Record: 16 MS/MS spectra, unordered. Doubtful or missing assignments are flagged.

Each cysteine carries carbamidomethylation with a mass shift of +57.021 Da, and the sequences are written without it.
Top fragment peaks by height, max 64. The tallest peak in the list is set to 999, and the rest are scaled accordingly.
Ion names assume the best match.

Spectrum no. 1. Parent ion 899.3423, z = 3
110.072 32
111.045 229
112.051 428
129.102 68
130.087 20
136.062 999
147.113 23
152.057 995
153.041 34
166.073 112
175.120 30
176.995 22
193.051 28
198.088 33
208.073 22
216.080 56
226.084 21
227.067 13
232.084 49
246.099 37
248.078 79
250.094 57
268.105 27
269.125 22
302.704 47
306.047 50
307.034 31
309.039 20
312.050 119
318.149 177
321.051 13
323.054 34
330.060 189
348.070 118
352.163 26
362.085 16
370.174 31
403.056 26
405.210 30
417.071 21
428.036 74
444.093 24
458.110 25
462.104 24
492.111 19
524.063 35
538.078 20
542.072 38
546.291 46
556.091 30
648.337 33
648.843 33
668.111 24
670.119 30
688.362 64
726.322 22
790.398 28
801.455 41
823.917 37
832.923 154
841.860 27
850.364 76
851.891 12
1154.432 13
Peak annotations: no ion series assigned
Proposed sequence: no reliable match

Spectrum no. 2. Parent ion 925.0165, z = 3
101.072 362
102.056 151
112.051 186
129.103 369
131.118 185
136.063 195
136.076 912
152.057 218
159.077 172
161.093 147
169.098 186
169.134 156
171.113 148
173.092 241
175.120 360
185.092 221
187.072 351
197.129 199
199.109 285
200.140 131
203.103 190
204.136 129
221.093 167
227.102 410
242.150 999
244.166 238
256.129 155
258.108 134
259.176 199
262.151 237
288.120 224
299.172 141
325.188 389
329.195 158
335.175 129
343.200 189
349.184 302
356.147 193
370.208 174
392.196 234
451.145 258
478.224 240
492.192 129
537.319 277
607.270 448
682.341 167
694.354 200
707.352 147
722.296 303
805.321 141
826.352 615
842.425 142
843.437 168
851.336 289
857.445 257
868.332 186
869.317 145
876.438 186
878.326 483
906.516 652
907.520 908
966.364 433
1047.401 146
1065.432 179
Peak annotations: no ion series assigned
Proposed sequence: unknown

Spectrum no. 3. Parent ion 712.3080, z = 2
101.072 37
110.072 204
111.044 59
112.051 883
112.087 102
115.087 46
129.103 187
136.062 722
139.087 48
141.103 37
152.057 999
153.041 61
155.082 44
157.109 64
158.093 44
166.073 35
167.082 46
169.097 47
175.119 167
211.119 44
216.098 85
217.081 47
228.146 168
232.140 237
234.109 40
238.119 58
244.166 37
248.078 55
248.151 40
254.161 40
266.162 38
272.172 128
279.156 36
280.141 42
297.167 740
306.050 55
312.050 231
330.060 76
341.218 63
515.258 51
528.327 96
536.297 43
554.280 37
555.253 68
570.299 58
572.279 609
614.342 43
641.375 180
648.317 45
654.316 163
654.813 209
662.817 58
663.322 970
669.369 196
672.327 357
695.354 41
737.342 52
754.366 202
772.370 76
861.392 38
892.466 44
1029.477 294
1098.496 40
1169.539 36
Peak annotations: no ion series assigned
Proposed sequence: unassigned

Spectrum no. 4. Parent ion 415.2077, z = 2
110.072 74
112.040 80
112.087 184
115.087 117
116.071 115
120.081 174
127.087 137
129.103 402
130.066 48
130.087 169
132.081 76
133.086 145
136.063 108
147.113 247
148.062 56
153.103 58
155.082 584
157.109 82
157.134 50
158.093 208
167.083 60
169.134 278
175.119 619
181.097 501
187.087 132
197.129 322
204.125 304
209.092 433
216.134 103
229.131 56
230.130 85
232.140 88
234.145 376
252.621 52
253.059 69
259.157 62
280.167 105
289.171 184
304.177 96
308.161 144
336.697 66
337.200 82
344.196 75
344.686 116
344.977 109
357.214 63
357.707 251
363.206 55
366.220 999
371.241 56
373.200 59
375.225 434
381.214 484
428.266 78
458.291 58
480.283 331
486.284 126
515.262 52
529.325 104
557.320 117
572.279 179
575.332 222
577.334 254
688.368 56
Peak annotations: no ion series assigned
Proposed sequence: unknown

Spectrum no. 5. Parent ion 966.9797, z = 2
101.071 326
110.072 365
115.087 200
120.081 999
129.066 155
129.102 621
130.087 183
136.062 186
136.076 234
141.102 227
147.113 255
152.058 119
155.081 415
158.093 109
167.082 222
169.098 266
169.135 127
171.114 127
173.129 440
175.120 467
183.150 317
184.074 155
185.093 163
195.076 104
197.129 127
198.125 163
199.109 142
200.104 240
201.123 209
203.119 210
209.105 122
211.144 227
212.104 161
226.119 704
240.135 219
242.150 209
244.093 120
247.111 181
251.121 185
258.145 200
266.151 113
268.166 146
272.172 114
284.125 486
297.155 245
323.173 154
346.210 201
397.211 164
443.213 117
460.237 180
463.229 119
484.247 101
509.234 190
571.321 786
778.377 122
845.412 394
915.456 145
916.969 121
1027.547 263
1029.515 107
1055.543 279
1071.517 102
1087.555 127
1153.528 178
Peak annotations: no ion series assigned
Proposed sequence: no confident match

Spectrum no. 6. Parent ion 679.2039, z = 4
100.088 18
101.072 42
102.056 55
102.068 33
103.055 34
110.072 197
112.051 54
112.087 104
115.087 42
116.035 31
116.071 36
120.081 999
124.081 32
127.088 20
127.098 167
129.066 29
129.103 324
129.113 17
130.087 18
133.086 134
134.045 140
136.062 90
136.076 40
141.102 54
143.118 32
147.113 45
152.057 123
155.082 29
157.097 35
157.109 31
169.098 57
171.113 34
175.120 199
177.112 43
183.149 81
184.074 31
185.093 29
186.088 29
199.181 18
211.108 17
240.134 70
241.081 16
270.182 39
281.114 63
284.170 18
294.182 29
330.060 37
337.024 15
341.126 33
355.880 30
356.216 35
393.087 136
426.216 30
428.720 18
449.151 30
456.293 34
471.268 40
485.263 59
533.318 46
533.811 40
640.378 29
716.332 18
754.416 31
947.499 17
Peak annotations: no ion series assigned
Proposed sequence: not identified

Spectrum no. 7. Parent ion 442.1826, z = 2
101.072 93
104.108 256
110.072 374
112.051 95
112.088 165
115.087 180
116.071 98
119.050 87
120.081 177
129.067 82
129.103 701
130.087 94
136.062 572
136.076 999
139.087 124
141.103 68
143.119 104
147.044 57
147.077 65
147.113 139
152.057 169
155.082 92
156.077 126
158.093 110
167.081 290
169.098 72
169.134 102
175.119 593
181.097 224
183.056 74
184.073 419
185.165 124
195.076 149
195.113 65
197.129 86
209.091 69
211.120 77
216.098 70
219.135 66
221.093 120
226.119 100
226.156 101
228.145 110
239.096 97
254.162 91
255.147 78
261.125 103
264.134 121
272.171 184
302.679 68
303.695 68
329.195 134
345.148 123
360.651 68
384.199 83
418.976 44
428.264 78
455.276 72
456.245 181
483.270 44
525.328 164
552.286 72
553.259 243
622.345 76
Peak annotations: no ion series assigned
Proposed sequence: no peptide assigned

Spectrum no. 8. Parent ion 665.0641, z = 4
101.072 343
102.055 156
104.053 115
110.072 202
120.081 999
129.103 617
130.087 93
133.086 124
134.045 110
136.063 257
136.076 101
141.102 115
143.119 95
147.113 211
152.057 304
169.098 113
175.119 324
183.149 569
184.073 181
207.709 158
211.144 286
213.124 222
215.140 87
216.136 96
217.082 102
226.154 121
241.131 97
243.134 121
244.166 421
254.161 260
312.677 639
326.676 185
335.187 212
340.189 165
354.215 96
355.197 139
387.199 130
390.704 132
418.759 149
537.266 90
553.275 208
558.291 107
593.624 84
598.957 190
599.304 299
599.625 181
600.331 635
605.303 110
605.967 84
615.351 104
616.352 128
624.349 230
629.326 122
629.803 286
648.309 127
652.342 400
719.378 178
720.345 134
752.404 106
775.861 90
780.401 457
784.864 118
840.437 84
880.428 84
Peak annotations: no ion series assigned
Proposed sequence: unknown

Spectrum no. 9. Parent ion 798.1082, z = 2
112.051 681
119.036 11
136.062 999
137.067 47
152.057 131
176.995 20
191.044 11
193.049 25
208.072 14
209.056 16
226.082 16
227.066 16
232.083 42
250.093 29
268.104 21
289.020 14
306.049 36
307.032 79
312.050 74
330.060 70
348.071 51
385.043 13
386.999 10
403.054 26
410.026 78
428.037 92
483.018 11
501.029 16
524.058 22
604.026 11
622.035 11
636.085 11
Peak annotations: no ion series assigned
Proposed sequence: no confident match

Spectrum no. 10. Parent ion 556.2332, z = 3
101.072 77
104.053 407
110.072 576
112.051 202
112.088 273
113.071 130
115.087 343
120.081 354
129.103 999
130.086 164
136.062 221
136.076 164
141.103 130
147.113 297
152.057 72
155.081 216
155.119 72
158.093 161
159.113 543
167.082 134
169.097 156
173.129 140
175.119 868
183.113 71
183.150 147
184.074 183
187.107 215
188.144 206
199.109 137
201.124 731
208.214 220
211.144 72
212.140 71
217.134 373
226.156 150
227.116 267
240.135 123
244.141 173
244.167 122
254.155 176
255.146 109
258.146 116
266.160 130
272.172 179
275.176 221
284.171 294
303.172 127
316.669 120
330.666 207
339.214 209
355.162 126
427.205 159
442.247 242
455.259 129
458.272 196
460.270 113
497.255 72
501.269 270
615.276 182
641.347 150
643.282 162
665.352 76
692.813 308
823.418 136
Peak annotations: 147.113 y1 +K; 284.171 y2 +H; 615.276 y5 +SED; 129.103 y1-H2O; 130.086 y1-NH3; 266.160 y2-H2O; 823.418 b8-H3PO4; 643.282 b12-H3PO4^2+; 201.124 a2; 104.053 Imm-M; 110.072 Imm-H; 112.088 Imm-R-NH3
Proposed sequence: DLSRPGT[+79.9663]NMSEDHK
Estimated confidence: 45%
Close rivals: DLS[+79.9663]RPGTNMSEDHK, probability 30%; anything else, probability 25%

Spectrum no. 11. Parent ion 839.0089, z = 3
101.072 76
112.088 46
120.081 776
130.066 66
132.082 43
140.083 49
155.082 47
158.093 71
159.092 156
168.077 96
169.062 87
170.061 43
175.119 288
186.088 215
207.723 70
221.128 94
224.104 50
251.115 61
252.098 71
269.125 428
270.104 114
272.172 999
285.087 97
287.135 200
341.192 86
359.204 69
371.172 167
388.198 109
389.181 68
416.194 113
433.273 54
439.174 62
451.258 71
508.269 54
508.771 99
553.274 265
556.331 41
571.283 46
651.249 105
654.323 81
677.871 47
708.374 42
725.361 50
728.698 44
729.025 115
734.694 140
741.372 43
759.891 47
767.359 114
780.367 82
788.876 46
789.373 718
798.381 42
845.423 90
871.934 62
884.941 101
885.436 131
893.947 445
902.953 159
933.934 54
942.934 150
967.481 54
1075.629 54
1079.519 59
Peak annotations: no ion series assigned
Proposed sequence: no reliable match

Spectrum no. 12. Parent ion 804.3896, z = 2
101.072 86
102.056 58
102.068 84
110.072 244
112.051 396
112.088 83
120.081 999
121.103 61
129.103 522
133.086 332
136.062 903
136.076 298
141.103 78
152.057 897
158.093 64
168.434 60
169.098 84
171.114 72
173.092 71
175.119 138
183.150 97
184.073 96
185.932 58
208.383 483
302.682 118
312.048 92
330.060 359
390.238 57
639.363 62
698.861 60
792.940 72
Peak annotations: no ion series assigned
Proposed sequence: unknown

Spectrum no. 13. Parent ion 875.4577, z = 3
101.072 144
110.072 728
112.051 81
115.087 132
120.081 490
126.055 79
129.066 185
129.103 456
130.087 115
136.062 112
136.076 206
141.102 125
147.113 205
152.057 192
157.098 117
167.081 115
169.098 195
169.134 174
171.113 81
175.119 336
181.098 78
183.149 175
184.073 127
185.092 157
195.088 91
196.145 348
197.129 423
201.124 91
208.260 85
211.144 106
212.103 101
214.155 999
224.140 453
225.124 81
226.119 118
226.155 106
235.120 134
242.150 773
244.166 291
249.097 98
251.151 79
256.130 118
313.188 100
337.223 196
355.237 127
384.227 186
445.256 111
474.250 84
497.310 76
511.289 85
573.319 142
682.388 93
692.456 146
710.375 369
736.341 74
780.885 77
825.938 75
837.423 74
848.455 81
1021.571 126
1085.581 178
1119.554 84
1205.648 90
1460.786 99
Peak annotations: 175.119 y1 +R; 1205.648 y11; 226.155 b2 +KP; 313.188 b3 +S; 157.098 b3^2+; 384.227 b4 +A; 497.310 b5 +L; 710.375 b14^2+; 101.072 Imm-Q; 120.081 Imm-F; 136.076 Imm-Y
Proposed sequence: KPSALSRSGTGTFEYEGRQGGLGLR
Estimated confidence: 75%
Close rivals: anything else, probability 25%

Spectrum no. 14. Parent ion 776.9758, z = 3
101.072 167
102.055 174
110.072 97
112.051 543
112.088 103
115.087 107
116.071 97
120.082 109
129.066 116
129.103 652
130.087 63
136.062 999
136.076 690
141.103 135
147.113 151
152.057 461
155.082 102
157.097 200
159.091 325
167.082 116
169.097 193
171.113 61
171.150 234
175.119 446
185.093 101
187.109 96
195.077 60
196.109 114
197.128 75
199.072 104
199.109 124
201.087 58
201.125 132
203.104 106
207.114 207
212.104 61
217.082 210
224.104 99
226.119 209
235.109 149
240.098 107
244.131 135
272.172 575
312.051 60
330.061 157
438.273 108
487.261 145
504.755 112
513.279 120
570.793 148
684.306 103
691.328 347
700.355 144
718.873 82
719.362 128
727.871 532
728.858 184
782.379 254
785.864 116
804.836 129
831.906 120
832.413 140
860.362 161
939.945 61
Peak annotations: no ion series assigned
Proposed sequence: not identified

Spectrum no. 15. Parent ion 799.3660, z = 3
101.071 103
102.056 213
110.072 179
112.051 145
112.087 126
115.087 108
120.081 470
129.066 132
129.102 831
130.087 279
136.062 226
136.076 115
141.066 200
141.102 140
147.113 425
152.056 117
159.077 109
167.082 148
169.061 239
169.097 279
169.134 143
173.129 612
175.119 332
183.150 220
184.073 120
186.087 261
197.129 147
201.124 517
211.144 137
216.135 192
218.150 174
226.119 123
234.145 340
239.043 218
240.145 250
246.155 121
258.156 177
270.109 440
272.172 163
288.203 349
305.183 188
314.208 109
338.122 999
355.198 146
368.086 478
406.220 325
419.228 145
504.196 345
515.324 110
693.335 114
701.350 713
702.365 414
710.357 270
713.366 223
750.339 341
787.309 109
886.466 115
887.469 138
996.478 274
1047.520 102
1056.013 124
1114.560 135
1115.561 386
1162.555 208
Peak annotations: no ion series assigned
Proposed sequence: none found

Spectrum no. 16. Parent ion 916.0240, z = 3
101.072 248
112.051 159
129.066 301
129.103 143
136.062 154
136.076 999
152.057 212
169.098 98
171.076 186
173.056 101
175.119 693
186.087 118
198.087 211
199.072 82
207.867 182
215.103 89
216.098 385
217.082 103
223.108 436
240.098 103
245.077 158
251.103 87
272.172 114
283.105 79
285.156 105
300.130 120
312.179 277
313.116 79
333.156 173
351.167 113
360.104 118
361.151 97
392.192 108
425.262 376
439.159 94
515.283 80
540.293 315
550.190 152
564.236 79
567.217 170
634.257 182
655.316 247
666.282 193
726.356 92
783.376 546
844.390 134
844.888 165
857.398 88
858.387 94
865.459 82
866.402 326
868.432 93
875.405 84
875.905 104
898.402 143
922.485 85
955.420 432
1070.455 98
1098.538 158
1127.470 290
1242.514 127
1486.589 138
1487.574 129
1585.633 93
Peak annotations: no ion series assigned
Proposed sequence: no confident match

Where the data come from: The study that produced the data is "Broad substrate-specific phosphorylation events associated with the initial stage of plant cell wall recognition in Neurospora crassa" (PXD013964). The sample analysed here came from Neurospora crassa. Proteins were subjected to digestion with trypsin. The peptides were measured on Q Exactive.